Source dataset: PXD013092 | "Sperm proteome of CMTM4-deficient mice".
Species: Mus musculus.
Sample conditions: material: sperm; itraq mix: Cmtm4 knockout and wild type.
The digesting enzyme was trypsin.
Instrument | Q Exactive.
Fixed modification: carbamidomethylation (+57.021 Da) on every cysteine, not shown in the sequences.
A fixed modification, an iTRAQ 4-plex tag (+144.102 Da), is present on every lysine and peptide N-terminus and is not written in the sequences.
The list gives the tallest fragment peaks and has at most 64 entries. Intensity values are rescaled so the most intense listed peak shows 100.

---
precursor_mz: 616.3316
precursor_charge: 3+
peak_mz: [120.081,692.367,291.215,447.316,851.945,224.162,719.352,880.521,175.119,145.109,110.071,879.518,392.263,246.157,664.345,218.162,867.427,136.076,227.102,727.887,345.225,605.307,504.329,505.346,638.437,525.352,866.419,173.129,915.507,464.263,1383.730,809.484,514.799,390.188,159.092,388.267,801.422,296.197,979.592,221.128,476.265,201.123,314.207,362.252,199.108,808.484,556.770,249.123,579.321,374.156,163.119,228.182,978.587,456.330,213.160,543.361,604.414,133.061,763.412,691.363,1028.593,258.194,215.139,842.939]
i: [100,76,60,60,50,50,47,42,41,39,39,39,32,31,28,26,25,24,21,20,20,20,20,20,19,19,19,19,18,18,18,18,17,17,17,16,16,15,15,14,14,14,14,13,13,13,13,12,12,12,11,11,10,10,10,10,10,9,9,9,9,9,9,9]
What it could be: no reliable match
Measured neutral mass: 1845.973 Da